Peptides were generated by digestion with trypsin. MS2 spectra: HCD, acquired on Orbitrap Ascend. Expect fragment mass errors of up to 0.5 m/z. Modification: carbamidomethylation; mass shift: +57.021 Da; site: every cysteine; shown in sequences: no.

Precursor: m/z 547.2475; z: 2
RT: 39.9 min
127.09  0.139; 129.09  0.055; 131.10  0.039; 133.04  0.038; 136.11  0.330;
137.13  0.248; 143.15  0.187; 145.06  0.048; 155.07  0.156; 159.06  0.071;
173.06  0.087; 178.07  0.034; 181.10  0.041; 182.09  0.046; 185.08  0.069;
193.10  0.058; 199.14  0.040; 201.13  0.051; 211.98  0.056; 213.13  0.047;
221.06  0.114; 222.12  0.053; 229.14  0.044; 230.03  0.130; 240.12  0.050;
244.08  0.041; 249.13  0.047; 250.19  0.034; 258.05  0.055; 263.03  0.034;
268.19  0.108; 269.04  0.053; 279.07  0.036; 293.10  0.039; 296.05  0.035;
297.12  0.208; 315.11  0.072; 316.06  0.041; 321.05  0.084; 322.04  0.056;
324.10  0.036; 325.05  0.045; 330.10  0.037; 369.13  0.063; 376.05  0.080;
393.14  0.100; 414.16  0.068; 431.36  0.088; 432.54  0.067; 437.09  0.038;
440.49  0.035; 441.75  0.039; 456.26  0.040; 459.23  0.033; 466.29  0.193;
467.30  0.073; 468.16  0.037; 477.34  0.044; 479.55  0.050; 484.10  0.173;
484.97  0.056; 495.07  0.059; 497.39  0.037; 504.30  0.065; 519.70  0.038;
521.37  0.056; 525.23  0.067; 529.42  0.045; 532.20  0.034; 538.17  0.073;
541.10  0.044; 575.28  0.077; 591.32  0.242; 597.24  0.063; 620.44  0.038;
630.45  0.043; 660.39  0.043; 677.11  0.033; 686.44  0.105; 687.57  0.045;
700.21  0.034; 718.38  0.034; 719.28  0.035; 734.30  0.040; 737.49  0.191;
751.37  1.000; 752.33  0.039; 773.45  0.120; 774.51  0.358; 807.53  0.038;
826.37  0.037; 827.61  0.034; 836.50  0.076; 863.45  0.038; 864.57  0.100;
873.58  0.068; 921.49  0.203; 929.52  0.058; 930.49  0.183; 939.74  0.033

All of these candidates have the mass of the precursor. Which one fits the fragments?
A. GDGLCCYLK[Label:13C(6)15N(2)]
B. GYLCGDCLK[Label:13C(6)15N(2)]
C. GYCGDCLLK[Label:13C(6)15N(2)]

A; GDGLCCYLK[Label:13C(6)15N(2)]. Per candidate, the matched b and y ions number 14 for A, 7 for B and 8 for C.

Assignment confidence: 0.99
Labelled peaks:
268.19 y2
431.36 y3
591.32 y4
751.37 y5
864.57 y6
921.49 y7
173.06 b2
230.03 b3
826.37 b7
734.30 y5-NH3
211.98 b3-H2O
145.06 a2
155.07 b2-H2O or y1
136.11 imm Y
752.33 y5 isotope